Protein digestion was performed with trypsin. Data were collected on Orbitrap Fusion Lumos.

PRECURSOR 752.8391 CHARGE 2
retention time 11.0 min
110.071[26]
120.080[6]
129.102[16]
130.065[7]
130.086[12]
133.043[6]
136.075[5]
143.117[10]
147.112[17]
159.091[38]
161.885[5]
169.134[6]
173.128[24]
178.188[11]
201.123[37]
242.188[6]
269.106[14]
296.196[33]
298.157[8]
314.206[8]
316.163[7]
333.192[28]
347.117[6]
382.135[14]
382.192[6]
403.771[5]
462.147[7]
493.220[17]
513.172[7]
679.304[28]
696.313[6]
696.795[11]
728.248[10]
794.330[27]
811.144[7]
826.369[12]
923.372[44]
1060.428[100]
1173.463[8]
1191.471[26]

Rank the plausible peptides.
  ISIMHEDWC(+57.02)WK - very strong, 99%

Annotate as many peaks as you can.
110.071,Imm-H
129.102,y1-H2O
130.086,y1-NH3
133.043,Imm-C(cam)
147.112,y1
159.091,Imm-W
173.128,a2
201.123,b2
269.106,internal MH
296.196,b3-H2O
314.206,b3
316.163,y2-NH3
333.192,y2
347.117,internal WC(+57.02)
382.135,internal HED
382.192,internal IMH
493.220,y3
513.172,internal MHED
679.304,y4
794.330,y5
826.369,b7
923.372,y6
1060.428,y7
1173.463,y8-H2O
1191.471,y8

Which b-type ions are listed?
b2, b3 and b7.

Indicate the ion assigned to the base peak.
m/z 1060.428, ion y7, the last 7 residues (HEDWCWK), charge 1+.